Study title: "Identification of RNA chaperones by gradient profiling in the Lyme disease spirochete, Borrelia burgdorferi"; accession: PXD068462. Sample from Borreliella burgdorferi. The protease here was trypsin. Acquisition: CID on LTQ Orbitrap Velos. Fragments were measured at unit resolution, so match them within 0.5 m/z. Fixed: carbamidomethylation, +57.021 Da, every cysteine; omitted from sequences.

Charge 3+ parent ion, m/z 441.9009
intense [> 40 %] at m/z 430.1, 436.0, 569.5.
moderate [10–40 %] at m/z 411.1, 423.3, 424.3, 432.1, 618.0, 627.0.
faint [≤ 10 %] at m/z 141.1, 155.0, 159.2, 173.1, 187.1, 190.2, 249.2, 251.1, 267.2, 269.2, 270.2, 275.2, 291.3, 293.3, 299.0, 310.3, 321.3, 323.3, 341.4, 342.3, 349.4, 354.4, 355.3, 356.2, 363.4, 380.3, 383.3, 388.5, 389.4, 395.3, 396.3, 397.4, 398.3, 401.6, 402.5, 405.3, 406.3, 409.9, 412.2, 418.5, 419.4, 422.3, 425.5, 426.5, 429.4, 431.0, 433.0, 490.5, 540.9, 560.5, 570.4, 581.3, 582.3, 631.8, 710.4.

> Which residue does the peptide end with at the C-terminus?
Lysine [K].

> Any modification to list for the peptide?
The answer is no.

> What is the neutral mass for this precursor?
Take the m/z, subtract 1.00728, multiply what remains by 3, and you get 1322.681 Da.

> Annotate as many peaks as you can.
581.3 y5; 490.5 y8++; 540.9 y9++; 569.5 y10++; 627.0 y11++; 187.1 b2; 618.0 y11-H2O++; 363.4 b7-H2O++; 436.0 precursor-H2O+++; 582.3 y5 iso1

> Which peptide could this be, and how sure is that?
ADGTRLEYTGIK, 99%

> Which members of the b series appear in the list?
b2.